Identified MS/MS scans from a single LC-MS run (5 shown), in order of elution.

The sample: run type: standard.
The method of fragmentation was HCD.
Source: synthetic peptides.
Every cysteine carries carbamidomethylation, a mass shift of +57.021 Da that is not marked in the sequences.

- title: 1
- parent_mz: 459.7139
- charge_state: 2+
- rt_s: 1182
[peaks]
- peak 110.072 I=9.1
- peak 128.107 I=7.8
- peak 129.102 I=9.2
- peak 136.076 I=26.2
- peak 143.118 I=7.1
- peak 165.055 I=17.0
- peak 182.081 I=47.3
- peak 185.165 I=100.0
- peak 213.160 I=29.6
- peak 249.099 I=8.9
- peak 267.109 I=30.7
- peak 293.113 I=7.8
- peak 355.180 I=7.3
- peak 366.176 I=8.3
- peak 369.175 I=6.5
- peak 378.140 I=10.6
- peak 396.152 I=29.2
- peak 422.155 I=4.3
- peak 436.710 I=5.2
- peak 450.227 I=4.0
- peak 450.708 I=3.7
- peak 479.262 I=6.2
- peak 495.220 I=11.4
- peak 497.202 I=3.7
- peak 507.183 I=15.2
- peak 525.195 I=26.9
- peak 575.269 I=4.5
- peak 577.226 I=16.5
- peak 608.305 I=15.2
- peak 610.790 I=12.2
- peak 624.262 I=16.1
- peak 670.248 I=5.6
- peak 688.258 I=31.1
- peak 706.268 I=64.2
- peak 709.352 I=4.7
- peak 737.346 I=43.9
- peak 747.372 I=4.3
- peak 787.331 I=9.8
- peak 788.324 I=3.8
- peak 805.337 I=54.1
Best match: LVEHEEY
Reliability: secure
Fragment ions:
182.081: y1
577.226: y4
706.268: y5
805.337: y6
213.160: b2
479.262: b4
608.305: b5
737.346: b6
369.175: b6(2+)
293.113: y2-18
422.155: y3-18
688.258: y5-18
787.331: y6-18
185.165: a2
709.352: a6
450.708: prec-18(2+)
249.099: int(EH-18)
267.109: int(EH)
366.176: int(VEH)
378.140: int(EHE-18)
396.152: int(EHE)
495.220: int(VEHE)
525.195: int(EHEE)
110.072: imm H
136.076: imm Y

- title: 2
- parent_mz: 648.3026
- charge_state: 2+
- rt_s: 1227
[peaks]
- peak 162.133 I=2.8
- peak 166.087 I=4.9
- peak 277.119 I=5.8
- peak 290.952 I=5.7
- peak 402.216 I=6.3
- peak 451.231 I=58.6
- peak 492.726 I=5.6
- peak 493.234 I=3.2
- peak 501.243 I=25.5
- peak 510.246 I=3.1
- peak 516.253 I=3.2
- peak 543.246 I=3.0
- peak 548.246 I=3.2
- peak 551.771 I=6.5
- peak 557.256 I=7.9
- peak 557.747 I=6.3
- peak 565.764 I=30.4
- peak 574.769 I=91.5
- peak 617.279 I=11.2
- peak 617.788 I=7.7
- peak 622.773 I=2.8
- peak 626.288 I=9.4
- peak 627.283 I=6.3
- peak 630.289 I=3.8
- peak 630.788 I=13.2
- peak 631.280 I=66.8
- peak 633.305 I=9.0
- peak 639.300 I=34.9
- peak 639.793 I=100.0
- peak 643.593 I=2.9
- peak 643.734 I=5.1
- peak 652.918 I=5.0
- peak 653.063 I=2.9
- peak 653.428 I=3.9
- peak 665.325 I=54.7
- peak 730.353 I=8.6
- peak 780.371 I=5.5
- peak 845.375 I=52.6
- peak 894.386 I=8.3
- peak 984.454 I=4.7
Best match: SGTRNDVDREF
Reliability: secure
Fragment ions:
166.087: y1
451.231: y3
665.325: y5
516.253: b5
631.280: b6
730.353: b7
845.375: b8
501.243: b9(2+)
565.764: b10(2+)
277.119: y2-18
548.246: y4-18
984.454: b9-17
492.726: b9-17(2+)
557.256: b10-17(2+)
639.300: prec-18(2+)
639.793: prec-17(2+)

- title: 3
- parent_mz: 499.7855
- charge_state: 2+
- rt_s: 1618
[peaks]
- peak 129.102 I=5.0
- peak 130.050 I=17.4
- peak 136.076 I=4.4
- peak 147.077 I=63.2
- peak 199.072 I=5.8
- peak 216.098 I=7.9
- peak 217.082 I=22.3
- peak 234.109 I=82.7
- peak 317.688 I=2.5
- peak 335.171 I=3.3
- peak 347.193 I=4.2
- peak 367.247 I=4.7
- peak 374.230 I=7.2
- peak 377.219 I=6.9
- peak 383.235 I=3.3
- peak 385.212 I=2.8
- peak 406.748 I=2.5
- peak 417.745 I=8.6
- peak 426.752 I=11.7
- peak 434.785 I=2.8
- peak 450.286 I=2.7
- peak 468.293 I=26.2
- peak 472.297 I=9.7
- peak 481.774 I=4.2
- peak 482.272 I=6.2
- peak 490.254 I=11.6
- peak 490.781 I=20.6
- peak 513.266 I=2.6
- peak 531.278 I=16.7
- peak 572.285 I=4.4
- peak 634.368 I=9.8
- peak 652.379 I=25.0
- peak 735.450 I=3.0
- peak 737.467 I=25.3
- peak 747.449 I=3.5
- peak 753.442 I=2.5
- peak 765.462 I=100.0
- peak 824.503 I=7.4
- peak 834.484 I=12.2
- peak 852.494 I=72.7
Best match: RPLTPSLSQ
Reliability: secure
Fragment ions:
147.077: y1
234.109: y2
347.193: y3
531.278: y5
367.247: b3
468.293: b4
652.379: b6
765.462: b7
383.235: b7(2+)
852.494: b8
426.752: b8(2+)
130.050: y1-17
216.098: y2-18
217.082: y2-17
513.266: y5-18
450.286: b4-18
634.368: b6-18
317.688: b6-18(2+)
747.449: b7-18
374.230: b7-18(2+)
834.484: b8-18
417.745: b8-18(2+)
737.467: a7
824.503: a8
490.781: prec-18(2+)

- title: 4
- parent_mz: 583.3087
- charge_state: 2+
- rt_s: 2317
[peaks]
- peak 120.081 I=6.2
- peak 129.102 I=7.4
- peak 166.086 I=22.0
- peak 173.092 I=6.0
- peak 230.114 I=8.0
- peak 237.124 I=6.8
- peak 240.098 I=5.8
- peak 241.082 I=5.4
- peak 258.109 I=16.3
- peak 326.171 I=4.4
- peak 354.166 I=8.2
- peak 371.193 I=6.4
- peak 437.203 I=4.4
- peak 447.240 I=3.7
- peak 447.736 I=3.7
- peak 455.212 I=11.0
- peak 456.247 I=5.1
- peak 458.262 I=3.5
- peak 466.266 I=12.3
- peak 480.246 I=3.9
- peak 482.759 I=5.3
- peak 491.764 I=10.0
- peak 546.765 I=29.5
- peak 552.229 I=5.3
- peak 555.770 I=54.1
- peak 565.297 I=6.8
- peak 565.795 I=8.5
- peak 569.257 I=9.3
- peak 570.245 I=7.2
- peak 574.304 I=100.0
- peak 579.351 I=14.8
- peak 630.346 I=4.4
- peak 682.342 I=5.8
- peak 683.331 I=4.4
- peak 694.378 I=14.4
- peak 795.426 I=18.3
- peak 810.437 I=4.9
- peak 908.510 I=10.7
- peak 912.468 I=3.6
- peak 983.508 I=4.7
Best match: QELTDLKTAF
Reliability: secure
Fragment ions:
166.086: y1
237.124: y2
466.266: y4
579.351: y5
694.378: y6
795.426: y7
908.510: y8
258.109: b2
371.193: b3
240.098: b2-18
241.082: b2-17
354.166: b3-17
455.212: b4-17
569.257: b5-18
570.245: b5-17
682.342: b6-18
683.331: b6-17
810.437: b7-18
912.468: b8-17
456.247: b8-18(2+)
983.508: b9-17
491.764: b9-18(2+)
230.114: a2
574.304: prec-18(2+)
173.092: int(TA)
458.262: int(TDLK)
120.081: imm F

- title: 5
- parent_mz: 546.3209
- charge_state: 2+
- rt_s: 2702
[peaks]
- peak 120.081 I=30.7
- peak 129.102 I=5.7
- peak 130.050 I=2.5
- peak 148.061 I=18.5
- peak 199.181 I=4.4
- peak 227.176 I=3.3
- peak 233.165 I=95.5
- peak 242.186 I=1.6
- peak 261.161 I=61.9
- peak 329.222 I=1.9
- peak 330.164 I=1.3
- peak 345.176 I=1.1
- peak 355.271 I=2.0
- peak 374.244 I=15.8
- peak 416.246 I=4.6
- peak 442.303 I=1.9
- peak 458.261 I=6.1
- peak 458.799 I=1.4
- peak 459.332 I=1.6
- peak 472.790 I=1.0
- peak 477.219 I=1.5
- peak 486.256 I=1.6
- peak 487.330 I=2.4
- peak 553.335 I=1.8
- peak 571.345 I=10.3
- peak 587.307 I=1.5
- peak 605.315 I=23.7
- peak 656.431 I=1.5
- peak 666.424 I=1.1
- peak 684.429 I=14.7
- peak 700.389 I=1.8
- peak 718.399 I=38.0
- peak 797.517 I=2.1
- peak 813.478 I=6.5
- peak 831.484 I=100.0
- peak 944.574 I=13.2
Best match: FLLIKSELE
Reliability: secure
Fragment ions:
148.061: y1
477.219: y4
605.315: y5
718.399: y6
261.161: b2
374.244: b3
487.330: b4
831.484: b7
416.246: b7(2+)
944.574: b8
472.790: b8(2+)
130.050: y1-18
587.307: y5-18
700.389: y6-18
813.478: b7-18
233.165: a2
459.332: a4
199.181: int(LL-28)
227.176: int(LL)
242.186: int(IK)
330.164: int(SEL)
345.176: int(KSE)
355.271: int(LIK)
442.303: int(LIKS)
458.261: int(IKSE)
120.081: imm F